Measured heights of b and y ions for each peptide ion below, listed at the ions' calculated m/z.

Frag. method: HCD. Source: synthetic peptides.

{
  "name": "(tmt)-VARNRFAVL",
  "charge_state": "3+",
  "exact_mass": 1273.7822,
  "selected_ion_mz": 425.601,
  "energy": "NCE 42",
  "mass": [719.420, 670.420, 605.377, 556.377, 522.817, 487.298, 473.783, 413.764, 400.276, 335.714, 329.239, 278.692, 231.170, 132.102],
  "i": [10, 30, 5, 10, 20, 30, 10, 35, 55, 45, 100, 55, 25, 90],
  "label": ["y6", "b4", "y5", "b3", "b7 2+", "b6 2+", "y8 2+", "b5 2+", "b2", "b4 2+", "b1", "b3 2+", "y2", "y1"]
}

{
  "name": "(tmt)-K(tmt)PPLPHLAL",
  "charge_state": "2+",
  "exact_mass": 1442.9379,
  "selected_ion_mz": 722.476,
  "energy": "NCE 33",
  "mass": [1128.729, 894.618, 857.524, 684.481, 656.929, 621.410, 587.428, 564.868, 550.335, 496.339, 453.282, 447.812],
  "i": [1, 17, 13, 1, 40, 57, 30, 100, 14, 5, 2, 26],
  "label": ["b6", "b4", "y8", "b2", "b8 2+", "b7 2+", "b1", "b6 2+", "y5", "b5 2+", "y4", "b4 2+"]
}

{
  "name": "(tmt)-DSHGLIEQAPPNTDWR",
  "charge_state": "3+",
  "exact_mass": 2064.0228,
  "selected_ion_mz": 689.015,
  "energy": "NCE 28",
  "mass": [1326.644, 1213.560, 1180.616, 1109.579, 1084.517, 981.520, 956.458, 885.421, 852.923, 852.478, 788.369, 739.394, 691.316, 639.338, 626.310, 590.812, 569.288, 555.293, 491.264, 478.733, 476.225, 443.214, 426.742, 394.688, 370.200, 361.198, 345.197, 313.658, 285.148, 175.119],
  "i": [2, 10, 18, 6, 10, 8, 20, 100, 5, 10, 15, 15, 2, 3, 7, 90, 7, 90, 50, 2, 1, 73, 34, 4, 53, 33, 2, 23, 2, 2],
  "label": ["y11", "y10", "b9", "b8", "y9", "b7", "y8", "y7", "b14 2+", "b6", "y6", "b5", "y5", "b10 2+", "b4", "b9 2+", "b3", "b8 2+", "b7 2+", "y8 2+", "y3", "y7 2+", "b6 2+", "y6 2+", "b5 2+", "y2", "b1", "b4 2+", "b3 2+", "y1"]
}

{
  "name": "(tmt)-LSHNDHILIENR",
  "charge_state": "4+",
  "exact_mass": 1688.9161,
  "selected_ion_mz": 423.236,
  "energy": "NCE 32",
  "mass": [933.474, 796.415, 757.457, 681.388, 644.373, 580.325, 567.345, 531.289, 523.783, 467.241, 447.761, 430.286, 418.204, 398.711, 343.254, 341.198, 311.830, 289.162, 284.176, 266.148, 175.119],
  "i": [3, 46, 6, 7, 44, 4, 8, 74, 15, 100, 1, 11, 42, 42, 6, 6, 9, 30, 4, 1, 18],
  "label": ["b6", "b5", "y6", "b4", "y5", "b8 2+", "b3", "y4", "b7 2+", "b6 2+", "y7 2+", "b2", "y3", "b5 2+", "b1", "b4 2+", "b6 3+", "y2", "b3 2+", "y4 2+", "y1"]
}

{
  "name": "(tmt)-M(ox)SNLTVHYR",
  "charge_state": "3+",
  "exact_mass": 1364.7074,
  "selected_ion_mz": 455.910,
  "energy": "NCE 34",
  "mass": [891.481, 792.412, 788.441, 691.365, 675.357, 596.305, 578.281, 574.310, 495.262, 475.241, 464.238, 451.746, 394.724, 377.206, 338.182, 287.658, 238.124, 175.119],
  "i": [2, 8, 5, 17, 55, 1, 61, 74, 2, 100, 9, 2, 5, 20, 52, 18, 51, 28],
  "label": ["b6", "b5", "y6", "b4", "y5", "b8 2+", "b3", "y4", "y8 2+", "y3", "b2", "y7 2+", "y6 2+", "b1", "y2", "y4 2+", "y3 2+", "y1"]
}